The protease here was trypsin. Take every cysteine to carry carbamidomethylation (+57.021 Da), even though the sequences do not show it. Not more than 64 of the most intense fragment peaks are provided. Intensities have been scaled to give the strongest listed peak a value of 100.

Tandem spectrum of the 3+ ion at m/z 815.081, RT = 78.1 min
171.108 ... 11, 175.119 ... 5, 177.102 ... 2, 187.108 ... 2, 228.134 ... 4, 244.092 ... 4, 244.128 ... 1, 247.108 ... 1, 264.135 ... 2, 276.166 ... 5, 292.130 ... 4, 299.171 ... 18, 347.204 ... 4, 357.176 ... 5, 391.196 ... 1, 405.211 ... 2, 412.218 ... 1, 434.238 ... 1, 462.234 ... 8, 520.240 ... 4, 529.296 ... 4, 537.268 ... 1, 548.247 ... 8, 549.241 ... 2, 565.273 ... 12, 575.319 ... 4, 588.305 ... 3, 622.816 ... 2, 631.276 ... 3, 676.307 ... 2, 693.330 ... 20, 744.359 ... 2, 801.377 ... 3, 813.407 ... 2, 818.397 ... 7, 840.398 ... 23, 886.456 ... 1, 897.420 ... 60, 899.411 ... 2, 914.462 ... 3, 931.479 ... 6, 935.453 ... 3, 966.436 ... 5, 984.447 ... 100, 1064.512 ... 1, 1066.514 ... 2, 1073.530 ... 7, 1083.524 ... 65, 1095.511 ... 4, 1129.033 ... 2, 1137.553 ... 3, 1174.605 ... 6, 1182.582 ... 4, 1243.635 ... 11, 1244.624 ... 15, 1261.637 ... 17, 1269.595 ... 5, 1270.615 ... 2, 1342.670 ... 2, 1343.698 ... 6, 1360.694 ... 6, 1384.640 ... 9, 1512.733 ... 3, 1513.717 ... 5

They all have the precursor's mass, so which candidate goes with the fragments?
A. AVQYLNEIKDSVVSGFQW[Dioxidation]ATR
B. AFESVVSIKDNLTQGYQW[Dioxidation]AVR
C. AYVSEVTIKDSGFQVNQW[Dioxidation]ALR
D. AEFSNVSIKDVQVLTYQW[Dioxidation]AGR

A, that is, AVQYLNEIKDSVVSGFQW[Dioxidation]ATR. Matching b and y ions: 21 for A, 1 for B, 1 for C and 2 for D.

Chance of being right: 90%
Ion assignments: 175.119 y1 | 187.108 int. SV | 228.134 int. VQ | 244.092 int. NE | 244.128 int. KD | 264.135 int. QY-CO | 276.166 y2 | 292.130 int. QY | 299.171 b3 | 347.204 y3 | 357.176 int. LNE | 391.196 int. VQY | 405.211 int. QYL | 434.238 a4 | 462.234 b4 | 520.240 int. YLNE | 548.247 y4-NH3 | 565.273 y4 | 575.319 b5 | 622.816 b11-NH3^2+ | 676.307 y5-NH3 | 693.330 y5 | 801.377 b7-NH3 | 813.407 y14^2+ | 818.397 b7 | 840.398 y6 | 897.420 y7 | 914.462 b8-NH3 | 931.479 b8 | 966.436 y8-H2O | 984.447 y8 | 1064.512 y18-NH3^2+ | 1083.524 y9 | 1174.605 b10 | 1182.582 y10 | 1243.635 b11-H2O | 1244.624 b11-NH3 | 1261.637 b11 | 1343.698 b12-NH3 | 1360.694 b12 | 1384.640 y12 | 1512.733 y13